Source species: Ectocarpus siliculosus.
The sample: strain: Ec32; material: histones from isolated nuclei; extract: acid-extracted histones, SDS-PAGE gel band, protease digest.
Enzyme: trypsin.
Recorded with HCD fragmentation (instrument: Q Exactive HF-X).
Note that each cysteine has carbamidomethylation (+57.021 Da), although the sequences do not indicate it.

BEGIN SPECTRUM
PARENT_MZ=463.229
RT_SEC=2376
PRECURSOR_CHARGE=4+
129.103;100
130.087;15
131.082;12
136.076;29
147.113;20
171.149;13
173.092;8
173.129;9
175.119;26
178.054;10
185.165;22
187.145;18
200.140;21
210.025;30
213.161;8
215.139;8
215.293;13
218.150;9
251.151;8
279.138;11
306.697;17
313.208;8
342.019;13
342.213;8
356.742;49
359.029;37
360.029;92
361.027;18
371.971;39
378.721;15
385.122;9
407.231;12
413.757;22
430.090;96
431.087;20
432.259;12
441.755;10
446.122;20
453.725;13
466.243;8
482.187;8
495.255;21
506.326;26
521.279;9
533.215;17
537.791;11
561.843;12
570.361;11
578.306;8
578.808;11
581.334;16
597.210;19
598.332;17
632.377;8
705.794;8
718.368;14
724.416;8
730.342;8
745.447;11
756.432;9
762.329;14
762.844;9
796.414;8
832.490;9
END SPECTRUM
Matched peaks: 147.11 is y1 +K | 131.08 is y2²⁺ +N | 521.28 is y4 +LM(+15.99) | 796.41 is y6 +QF | 705.79 is y11²⁺ | 762.33 is y12²⁺ +L | 129.10 is y1-H2O | 130.09 is y1-NH3 | 730.34 is y12-CH4SO²⁺ | 171.15 is a2
Likeliest peptide: VVKLDCDSHQFLM(+15.99)NK
Confidence: 90%
Close rivals: nothing close
Modifications: oxidation on M13 | Chemical formula: C79H128N22O25S2 | Calculated monoisotopic mass: 1848.8862 Da | Matched intensity: 17% | Backbone bonds with an ion: 6 of 14 | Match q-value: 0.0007 | Measured neutral mass: 1848.887 Da | Order taken from the database: V1-K3, D5-H9, Q10-F11, L12-M13